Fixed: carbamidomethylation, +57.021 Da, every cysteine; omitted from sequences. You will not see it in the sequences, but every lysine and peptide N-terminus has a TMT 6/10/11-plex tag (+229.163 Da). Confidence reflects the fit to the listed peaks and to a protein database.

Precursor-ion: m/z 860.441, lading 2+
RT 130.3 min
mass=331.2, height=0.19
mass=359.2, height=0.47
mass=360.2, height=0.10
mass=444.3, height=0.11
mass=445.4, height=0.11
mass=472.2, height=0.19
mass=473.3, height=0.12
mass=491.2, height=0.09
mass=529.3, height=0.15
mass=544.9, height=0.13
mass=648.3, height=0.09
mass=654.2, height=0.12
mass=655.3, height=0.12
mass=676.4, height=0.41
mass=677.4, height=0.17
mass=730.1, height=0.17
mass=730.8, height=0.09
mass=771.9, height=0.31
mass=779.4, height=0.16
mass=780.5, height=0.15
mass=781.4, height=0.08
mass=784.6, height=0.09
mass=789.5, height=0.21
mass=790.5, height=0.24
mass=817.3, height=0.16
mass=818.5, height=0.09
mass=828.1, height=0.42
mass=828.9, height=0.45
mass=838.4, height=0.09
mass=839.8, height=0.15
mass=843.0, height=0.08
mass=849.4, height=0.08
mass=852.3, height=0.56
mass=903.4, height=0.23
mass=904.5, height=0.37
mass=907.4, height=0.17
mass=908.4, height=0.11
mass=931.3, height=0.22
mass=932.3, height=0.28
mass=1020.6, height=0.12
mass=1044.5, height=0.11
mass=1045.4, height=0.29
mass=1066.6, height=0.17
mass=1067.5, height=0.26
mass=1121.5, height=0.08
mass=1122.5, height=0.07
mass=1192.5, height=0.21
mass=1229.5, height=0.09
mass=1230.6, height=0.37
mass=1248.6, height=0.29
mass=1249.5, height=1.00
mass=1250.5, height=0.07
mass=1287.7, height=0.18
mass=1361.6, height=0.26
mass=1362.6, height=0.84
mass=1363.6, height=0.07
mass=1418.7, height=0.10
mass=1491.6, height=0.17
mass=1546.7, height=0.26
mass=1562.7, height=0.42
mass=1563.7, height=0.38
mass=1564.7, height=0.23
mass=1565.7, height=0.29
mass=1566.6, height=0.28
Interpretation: EIGFINYYGMQR [0.99]
PTMs: only the fixed ones; Theoretical neutral mass: 1718.8653 Da; Share of listed intensity explained: 32%; Cleavages seen: 8 of 11; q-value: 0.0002; Measured neutral mass: 1718.867 Da; Residues whose order the peaks leave open: G9-R12
Assigned peaks: y4 (491.2), y5 (654.2), y6 (817.3), y7 (931.3), y8 (1044.5), y10 (1248.6), y11 (1361.6), b1 (359.2), b2 (472.2), b3 (529.3), b4 (676.4), b5 (789.5), b6 (903.4), b7 (1066.6), b8 (1229.5), a1 (331.2), a2 (444.3), a4 (648.3), precursor-NH3++ (852.3), b1 13C (360.2), b4 13C (677.4), y6 13C (818.5)

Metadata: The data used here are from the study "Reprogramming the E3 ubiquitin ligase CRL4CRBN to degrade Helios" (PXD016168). The sample was prepared from Homo sapiens. Conditions of this sample: run type: fraction series; strain: Jurkat; material: cells; health: T-cell acute lymphoblastic leukemia cell line; time: 4 hours; tmt channels: vehicle (DMSO) x3, ALV1 1 µM, ALV2 1 µM; fraction: 4. The digestion used trypsin. For these measurements the instrument was Orbitrap Fusion Lumos and fragmentation was done by CID. Low-resolution MS/MS; allow 0.5 m/z on fragment masses.